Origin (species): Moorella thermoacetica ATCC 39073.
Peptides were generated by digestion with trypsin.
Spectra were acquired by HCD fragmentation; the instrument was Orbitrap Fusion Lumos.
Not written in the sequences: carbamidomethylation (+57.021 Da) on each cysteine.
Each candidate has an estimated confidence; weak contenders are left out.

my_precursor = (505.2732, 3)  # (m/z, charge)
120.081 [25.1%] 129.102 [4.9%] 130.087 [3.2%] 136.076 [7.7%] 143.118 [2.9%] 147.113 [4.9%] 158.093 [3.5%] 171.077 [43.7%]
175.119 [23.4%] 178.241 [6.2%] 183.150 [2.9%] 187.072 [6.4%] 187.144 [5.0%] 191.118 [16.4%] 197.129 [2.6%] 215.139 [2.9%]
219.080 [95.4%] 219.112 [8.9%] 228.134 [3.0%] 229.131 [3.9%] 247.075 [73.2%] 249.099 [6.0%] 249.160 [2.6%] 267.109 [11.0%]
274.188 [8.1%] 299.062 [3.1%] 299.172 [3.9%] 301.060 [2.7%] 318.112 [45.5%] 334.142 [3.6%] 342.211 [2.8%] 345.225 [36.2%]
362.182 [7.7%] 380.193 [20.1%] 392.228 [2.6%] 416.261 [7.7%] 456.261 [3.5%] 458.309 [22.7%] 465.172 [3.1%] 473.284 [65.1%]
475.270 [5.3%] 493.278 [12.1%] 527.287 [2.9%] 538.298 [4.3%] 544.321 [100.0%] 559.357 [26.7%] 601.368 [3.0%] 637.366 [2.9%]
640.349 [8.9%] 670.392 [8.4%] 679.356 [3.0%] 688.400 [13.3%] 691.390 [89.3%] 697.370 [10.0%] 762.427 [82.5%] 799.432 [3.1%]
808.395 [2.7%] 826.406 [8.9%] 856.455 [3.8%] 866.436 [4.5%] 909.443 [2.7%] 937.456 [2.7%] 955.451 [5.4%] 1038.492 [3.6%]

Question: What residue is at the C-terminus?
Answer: Arginine, R.

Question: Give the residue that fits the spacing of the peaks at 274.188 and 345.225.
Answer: Peak-to-peak difference 71.037; matches alanine (A), residue mass 71.037.

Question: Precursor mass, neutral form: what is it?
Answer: The expression (m/z − 1.00728) × 3 evaluates to 1512.798 Da.

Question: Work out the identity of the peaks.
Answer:
175.119,y(1)
274.188,y(2)
345.225,y(3)
458.309,y(4)
559.357,y(5)
688.400,y(6)
267.109,b(2)
380.193,b(3)
493.278,b(4)
640.349,b(5)
697.370,b(6)
826.406,b(7)
955.451,b(8)
158.093,y(1)-NH3
670.392,y(6)-H2O
799.432,y(7)-H2O
856.455,y(8)-H2O
249.099,b(2)-H2O
362.182,b(3)-H2O
475.270,b(4)-H2O
679.356,b(6)-H2O
808.395,b(7)-H2O
1038.492,b(9)-H2O
334.142,internal FGE
120.081,immonium F

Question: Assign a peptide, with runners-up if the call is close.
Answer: EHLLFGEETLAVR
How sure: 99%

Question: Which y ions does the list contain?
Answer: y1, y2, y3, y4, y5 and y6.

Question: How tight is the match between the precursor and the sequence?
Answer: Calculated m/z 505.2718 implies an error of +2.7 ppm.

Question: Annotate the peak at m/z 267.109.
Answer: m/z 267.109: b(2), the first 2 residues (EH), charge 1+.

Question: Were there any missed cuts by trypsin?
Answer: There are none.